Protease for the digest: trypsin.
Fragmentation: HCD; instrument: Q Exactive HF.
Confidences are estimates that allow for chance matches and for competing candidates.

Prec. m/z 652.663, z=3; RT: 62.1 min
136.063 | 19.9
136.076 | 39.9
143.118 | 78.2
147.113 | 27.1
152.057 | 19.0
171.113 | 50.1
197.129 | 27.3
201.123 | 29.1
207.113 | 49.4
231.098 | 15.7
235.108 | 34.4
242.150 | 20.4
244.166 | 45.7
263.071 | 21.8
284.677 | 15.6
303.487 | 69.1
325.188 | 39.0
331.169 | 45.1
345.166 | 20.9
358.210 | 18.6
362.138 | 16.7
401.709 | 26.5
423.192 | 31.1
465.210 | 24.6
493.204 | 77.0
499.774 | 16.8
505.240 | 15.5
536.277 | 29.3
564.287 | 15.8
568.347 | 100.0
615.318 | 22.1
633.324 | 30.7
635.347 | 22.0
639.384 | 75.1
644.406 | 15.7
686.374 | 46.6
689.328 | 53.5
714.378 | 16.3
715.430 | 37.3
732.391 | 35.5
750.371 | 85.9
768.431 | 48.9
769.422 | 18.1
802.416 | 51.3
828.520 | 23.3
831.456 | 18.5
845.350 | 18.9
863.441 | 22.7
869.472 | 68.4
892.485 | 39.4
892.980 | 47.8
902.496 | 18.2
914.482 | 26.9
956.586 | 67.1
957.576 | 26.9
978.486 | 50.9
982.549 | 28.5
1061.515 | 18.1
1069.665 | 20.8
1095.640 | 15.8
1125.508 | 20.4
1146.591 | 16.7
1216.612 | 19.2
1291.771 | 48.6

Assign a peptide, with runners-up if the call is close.
QLVEYVVM[+15.9949]DIDVIM[+15.9949]EK - high, 99%

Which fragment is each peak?
- immonium Y, 136.076
- y1, 147.113
- b2, 242.150
- internal VM[+15.9949]D, 362.138
- y3, 423.192
- y4, 536.277
- b5-H2O, 615.318
- b5, 633.324
- y5, 635.347
- y6-CH4SO, 686.374
- b6-H2O, 714.378
- b6, 732.391
- y6, 750.371
- b7, 831.456
- y7, 863.441
- y8-CH4SO, 914.482
- b8, 978.486
- y9-CH4SO, 1061.515
- y9, 1125.508
Likely co-fragmented peptide: VAPEEHPVLLTEAPLNPK [z=3] - b2 171.113, y2 244.166, y3 358.210, y5 568.347, y6 639.384, y8 869.472, y9 982.549, y10 1095.640